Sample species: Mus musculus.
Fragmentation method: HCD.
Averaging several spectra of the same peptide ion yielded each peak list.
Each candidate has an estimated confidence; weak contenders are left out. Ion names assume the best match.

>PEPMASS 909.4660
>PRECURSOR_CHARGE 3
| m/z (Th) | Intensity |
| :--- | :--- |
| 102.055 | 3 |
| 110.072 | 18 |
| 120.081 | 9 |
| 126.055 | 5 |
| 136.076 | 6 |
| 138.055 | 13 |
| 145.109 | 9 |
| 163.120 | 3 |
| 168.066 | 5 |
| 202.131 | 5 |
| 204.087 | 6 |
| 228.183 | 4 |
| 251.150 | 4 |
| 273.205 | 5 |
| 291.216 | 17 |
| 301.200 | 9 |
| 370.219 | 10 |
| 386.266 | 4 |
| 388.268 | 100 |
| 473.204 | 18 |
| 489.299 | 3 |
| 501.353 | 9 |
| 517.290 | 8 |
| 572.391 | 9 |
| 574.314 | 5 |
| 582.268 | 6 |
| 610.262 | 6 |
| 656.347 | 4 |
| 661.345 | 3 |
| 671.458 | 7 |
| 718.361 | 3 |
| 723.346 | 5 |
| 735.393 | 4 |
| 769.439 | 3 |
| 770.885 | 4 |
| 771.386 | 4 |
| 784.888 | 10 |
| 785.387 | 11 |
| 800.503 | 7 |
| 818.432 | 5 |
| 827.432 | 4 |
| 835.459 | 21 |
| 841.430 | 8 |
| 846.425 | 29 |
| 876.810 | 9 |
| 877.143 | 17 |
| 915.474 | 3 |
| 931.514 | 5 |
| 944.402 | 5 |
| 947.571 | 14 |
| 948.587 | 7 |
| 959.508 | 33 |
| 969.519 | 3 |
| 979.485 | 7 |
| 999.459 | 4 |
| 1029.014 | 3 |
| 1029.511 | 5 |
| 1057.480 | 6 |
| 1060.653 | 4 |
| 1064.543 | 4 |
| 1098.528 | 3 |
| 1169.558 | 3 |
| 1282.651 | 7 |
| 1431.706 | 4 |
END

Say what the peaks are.
mz,ion
291.216,y1
388.268,y2
501.353,y3
572.391,y4
671.458,y5
800.503,y6
947.571,y7
1060.653,y8
835.459,y13++
202.131,b1
301.200,b2
944.402,b8
1057.480,b9
370.219,b3-H3PO4
517.290,b4-H3PO4
574.314,b5-H3PO4
661.345,b6-H3PO4
718.361,b7-H3PO4
846.425,b8-H3PO4
959.508,b9-H3PO4
1431.706,b13-H3PO4
784.888,b14-H3PO4++
841.430,b15-H3PO4++
979.485,b17-H3PO4++
1029.014,b18-H3PO4++
1064.543,b19-H3PO4++
273.205,a2
876.810,precursor-H3PO4+++
251.150,int HL
473.204,int PPYD
610.262,int PPYDH
723.346,int PPYDHL
102.055,immonium E
110.072,immonium H
120.081,immonium F
136.076,immonium Y
145.109,cleaved tag
785.387,b14-H3PO4++ isotope
877.143,precursor-H3PO4+++ isotope
948.587,y7 isotope
1029.511,b18-H3PO4++ isotope

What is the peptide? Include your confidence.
{"(itraq4)-GVS(ph)FGSGQLPPYDHLFEVALPK(itraq4)": 0.98}

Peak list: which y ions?
y1, y2, y3, y4, y5, y6, y7, y8 and y13.

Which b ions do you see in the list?
b1, b2, b8 and b9.

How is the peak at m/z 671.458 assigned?
The identity of the m/z 671.458 peak is y5: the last 5 residues (VALPK), charge 1+.

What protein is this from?
Hamartin (Tsc1, Q9EP53), residues 590 to 611.